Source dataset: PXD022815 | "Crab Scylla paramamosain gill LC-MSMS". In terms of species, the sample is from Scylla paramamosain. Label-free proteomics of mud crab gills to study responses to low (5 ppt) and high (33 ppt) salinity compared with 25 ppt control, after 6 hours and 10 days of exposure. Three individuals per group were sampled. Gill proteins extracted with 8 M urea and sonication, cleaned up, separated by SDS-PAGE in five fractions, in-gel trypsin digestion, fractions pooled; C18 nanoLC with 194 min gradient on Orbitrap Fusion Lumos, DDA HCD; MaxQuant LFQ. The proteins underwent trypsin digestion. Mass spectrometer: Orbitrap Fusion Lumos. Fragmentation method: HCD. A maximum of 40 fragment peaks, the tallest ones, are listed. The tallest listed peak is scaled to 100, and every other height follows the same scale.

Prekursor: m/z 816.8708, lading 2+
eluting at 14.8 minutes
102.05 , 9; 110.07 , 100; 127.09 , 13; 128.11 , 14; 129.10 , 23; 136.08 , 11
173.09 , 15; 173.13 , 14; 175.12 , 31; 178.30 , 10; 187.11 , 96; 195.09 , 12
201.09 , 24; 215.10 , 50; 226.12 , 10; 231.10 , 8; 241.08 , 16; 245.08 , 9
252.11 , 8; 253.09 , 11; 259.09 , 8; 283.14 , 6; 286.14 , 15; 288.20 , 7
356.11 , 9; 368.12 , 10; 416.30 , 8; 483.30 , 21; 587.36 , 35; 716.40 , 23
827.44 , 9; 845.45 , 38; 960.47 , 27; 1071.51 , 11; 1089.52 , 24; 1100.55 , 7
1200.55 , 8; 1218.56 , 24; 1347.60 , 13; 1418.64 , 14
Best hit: DVAEEEDEEGNKIR (99%)
Modified residues: none
Elemental formula: C65H105N19O30
Share of listed intensity explained: 65%
Cleavages seen: 11 of 13
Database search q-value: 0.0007
Source protein: Calponin-homology (CH) domain-containing protein (O3P69_019218, A0AAW0SWZ8)
Protein positions: 492-505
Interpreted peaks:
y1 175.12
y2 288.20
y3 416.30
y5 587.36
y6 716.40
y7 845.45
y8 960.47
y9 1089.52
y10 1218.56
y11 1347.60
y12 1418.64
b2 215.10
b3 286.14
y7-H2O 827.44
y9-H2O 1071.51
y10-H2O 1200.55
a2 187.11
AE-CO internal 173.09
AE internal 201.09
EE-CO internal 231.10
EE-H2O internal 241.08
ED internal 245.08
EE internal 259.09
immonium E 102.05